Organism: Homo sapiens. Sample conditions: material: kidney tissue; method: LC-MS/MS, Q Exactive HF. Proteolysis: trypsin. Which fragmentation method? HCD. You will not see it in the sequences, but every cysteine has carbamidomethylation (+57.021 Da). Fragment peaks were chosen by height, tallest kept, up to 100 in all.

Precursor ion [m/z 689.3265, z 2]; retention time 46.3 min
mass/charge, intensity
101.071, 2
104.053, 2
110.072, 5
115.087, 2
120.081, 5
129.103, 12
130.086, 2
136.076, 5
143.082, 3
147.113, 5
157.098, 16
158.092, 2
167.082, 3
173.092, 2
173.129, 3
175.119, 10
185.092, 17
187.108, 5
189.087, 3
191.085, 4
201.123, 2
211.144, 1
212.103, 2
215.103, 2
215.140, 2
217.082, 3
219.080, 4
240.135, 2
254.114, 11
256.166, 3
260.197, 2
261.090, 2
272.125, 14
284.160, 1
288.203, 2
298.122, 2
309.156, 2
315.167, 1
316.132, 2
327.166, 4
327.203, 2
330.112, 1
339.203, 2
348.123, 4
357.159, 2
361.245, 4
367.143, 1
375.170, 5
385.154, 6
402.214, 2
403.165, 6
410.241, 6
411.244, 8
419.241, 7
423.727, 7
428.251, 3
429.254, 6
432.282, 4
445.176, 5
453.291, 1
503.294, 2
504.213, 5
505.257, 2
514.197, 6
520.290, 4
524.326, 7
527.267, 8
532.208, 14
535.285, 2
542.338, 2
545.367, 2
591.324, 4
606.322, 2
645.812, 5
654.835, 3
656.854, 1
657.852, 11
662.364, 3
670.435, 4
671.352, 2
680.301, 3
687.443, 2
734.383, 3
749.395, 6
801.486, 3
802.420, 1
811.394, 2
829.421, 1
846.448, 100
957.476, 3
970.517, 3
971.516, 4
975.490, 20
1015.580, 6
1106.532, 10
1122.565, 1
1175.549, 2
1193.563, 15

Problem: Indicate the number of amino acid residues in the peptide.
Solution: 13 amino acid residues.

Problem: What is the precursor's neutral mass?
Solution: Mass (neutral) 1376.638 Da, computed as (m/z − 1.00728) × 2.

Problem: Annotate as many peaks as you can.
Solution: 175.119 -> y1 +R | 419.241 -> y3 +PF | 520.290 -> y4 +T | 591.324 -> y5 +A | 662.364 -> y6 +A | 749.395 -> y7 +S | 846.448 -> y8 +P | 423.727 -> y8^2 | 975.490 -> y9 +E | 1106.532 -> y10 +M | 1193.563 -> y11 +S | 645.812 -> y12^2 +P | 185.092 -> b2 +SP | 272.125 -> b3 +S | 403.165 -> b4 +M | 532.208 -> b5 +E | 158.092 -> y1-NH3 | 402.214 -> y3-NH3 | 829.421 -> y8-NH3 | 957.476 -> y9-H2O | 1175.549 -> y11-H2O | 167.082 -> b2-H2O | 254.114 -> b3-H2O | 385.154 -> b4-H2O | 514.197 -> b5-H2O | 157.098 -> a2 | 375.170 -> a4 | 504.213 -> a5 | 115.087 -> AA-CO internal | 143.082 -> AA internal | 173.092 -> AT internal | 191.085 -> SM-CO internal | 219.080 -> SM internal | 261.090 -> ME internal | 298.122 -> PSM-H2O internal | 316.132 -> PSM internal | 327.166 -> PSAA internal | 330.112 -> SME-H2O internal | 348.123 -> SME internal | 445.176 -> PSME internal | 104.053 -> Imm-M | 120.081 -> Imm-F

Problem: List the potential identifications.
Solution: {"SPSMEPSAATPFR": "99%"}

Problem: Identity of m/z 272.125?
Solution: The signal at m/z 272.125 is annotated b3: the first 3 residues (SPS), charge 1+.

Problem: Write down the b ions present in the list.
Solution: b2, b3, b4 and b5.